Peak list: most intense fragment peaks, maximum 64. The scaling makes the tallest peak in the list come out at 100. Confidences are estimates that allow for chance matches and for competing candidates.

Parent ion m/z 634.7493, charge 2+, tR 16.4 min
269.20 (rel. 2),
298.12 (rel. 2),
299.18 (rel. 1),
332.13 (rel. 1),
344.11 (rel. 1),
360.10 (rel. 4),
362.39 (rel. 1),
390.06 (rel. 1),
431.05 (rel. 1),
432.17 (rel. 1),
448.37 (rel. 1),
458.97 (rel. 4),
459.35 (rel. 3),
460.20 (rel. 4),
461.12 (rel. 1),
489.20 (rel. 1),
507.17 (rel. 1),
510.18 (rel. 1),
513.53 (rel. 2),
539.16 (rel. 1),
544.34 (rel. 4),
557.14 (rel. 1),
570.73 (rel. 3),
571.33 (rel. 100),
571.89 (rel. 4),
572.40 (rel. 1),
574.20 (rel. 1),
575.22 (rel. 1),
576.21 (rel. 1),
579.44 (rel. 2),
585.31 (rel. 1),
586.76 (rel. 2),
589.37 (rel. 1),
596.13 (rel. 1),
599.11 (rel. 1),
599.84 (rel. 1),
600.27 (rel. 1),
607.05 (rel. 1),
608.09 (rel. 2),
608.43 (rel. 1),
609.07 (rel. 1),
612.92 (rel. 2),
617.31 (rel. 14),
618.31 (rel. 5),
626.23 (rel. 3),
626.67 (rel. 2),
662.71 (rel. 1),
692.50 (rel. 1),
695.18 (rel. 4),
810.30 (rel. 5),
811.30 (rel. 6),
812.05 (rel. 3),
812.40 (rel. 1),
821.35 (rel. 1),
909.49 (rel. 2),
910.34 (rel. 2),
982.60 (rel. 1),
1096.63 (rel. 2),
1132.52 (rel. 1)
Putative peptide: GAC(cam)AVDSC(cam)SGER
Assignment confidence: 0.90
Lower-ranked matches: none close
Elemental formula: C46H77N17O21S2
Monoisotopic mass: 1267.4921 Da
Cleavages seen: 4 of 11
From protein: Methyltransferase FkbM domain-containing protein (AB1Y20_004133, A0AB34J6S1)
Location: 433-444
Taxon: Prymnesium parvum
Measured neutral mass: 1267.484 Da
Order not shown by the fragments: G1-A2, C3-A4, S7-R12
Identified fragments: 360.10 -> b4+, 458.97 -> b5+, 570.73 -> y10++, 695.18 -> y6+, 810.30 -> y7+

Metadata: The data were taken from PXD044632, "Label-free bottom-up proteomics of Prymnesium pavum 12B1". The specimen is from Prymnesium parvum. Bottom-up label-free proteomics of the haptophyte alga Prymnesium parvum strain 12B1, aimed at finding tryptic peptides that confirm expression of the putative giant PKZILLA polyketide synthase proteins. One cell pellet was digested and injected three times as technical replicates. Cleavage enzyme: trypsin. Instrument: Orbitrap Fusion, CID. The fragment scans are low resolution (about ±0.5 m/z).